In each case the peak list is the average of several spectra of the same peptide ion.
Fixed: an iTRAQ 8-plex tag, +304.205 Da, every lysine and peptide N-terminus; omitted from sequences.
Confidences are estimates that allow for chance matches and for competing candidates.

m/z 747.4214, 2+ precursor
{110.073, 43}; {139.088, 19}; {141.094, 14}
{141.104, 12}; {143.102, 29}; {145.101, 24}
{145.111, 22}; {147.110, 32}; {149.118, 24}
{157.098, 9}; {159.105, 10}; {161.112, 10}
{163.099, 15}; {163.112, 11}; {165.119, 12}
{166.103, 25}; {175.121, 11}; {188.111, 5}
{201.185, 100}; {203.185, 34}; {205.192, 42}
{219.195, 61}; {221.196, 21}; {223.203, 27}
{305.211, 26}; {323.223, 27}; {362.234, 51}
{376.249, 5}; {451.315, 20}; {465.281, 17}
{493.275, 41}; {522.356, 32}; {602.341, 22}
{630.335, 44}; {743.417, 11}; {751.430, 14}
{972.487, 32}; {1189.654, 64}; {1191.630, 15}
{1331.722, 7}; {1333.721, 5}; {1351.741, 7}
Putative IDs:
1. GMHLNDAK, 99%
Modifications: only the fixed ones; Formula: C50[13C]14H108N18[15N]2O18S; Calculated mass: 1492.8282 Da; Share of listed intensity explained: 34%; Cleavages seen: 6 of 7; Protein: Endonuclease 4 (nfo, P0A6C1); Location: 214-221; Taxon: Escherichia coli
Ion assignments: 362.23 [b1]; 630.34 [b3]; 110.07 [Imm-H]; 493.28 [b2]; 522.36 [y2]; 972.49 [b6]; 305.21 [cleaved tag]; 602.34 [a3]; 451.32 [y1]; 465.28 [a2]; 751.43 [y4]; 743.42 [b4]

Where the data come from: The sample originates from Escherichia coli. Peptides were fragmented with HCD.